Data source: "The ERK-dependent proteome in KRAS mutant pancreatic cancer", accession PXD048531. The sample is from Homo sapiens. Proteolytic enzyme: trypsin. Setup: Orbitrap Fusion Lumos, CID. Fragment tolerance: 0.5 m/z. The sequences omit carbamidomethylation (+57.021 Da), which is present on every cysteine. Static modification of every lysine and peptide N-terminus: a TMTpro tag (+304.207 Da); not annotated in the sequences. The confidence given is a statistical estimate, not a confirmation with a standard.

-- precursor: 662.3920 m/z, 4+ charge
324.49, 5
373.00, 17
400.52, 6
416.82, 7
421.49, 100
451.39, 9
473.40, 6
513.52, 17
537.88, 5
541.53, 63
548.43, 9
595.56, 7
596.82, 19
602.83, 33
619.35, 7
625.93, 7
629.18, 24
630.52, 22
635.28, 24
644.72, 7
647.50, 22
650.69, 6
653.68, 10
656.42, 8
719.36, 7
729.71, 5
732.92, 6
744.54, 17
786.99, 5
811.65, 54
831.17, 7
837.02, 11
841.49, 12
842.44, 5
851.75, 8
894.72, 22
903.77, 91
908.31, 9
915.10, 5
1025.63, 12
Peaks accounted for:
  451.39 y1
  647.50 y3
  324.49 y3^2+
  744.54 y4
  373.00 y4^2+
  841.49 y5
  421.49 y5^2+
  1025.63 y7
  513.52 y7^2+
  729.71 y8^2+
  786.99 y9^2+
  851.75 y10^2+
  908.31 y11^2+
  416.82 b4^2+
  473.40 b5^2+
  537.88 b6^2+
  595.56 b7^2+
  811.65 b8^2+
  541.53 b8^3+
  903.77 b10^2+
  602.83 b10^3+
  635.28 b11^3+
  630.52 y3-NH3
  894.72 b10-H2O^2+
  842.44 y5 M+1
Match: LNHYLEDKPSPPPVK
Assignment confidence: confident
Mods: only the fixed ones | Molecular formula: C104[13C]21H199N23[15N]6O32 | Calculated monoisotopic mass: 2645.5363 Da | Explained intensity: 81% | Cleavages seen: 9 of 14 | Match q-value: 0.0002 | Protein: Exocyst complex component 8 (EXOC8, Q8IYI6) | Order not shown by the fragments: L1-Y4, P9-S10, P13-V14